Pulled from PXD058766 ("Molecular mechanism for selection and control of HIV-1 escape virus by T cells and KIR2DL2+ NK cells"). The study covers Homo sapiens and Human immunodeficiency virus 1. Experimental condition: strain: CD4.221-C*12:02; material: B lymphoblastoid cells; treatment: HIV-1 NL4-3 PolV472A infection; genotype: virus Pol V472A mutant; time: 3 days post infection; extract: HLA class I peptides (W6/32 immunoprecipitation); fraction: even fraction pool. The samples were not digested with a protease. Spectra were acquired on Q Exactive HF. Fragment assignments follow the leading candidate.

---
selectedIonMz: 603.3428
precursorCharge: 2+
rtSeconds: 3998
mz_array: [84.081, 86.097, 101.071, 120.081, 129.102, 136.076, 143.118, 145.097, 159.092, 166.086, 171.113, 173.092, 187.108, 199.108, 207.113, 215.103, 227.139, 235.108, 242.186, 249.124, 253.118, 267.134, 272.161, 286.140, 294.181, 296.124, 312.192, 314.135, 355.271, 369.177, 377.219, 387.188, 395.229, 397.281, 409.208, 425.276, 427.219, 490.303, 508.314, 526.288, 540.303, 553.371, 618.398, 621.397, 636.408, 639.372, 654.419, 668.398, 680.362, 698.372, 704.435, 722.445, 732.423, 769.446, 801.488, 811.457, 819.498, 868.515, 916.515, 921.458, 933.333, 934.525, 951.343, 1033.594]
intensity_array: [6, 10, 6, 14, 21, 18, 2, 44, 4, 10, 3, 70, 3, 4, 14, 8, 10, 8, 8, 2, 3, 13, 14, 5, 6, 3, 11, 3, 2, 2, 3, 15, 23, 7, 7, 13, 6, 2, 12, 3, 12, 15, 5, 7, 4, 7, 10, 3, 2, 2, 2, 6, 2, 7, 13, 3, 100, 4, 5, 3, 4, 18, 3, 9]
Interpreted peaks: 166.086 (y1), 267.134 (y2), 395.229 (y3), 508.314 (y4), 621.397 (y5), 722.445 (y6), 819.498 (y7), 934.525 (y8), 1033.594 (y9), 173.092 (b2), 272.161 (b3), 387.188 (b4), 698.372 (b7), 811.457 (b8), 249.124 (y2-H2O), 377.219 (y3-H2O), 490.303 (y4-H2O), 704.435 (y6-H2O), 801.488 (y7-H2O), 916.515 (y8-H2O), 369.177 (b4-H2O), 680.362 (b7-H2O), 145.097 (a2), 143.118 (int(AV-CO)), 171.113 (int(AV)), 187.108 (int(VD-CO)), 199.108 (int(PT)), 215.103 (int(VD)), 242.186 (int(LK)), 286.140 (int(AVD)), 294.181 (int(PTL-H2O)), 296.124 (int(DPT-H2O)), 312.192 (int(PTL)), 314.135 (int(DPT)), 355.271 (int(LLK)), 425.276 (int(PTLL)), 427.219 (int(DPTL)), 553.371 (int(PTLLK)), 654.419 (int(PTLLKT)), 84.081 (immonium K-NH3), 86.097 (immonium L/I), 120.081 (immonium F)
Best hit: TAVDPTLLKTF
Estimated probability: 0.99
Other contenders: none in contention
Modified residues: none | Molecular formula: C56H92N12O17 | Error: +0.6 ppm | Bonds covered: 9 of 10 | Protein's organism: Homo sapiens | Observed mass: 1204.671 Da | Order not fixed by the main ion series: T1-A2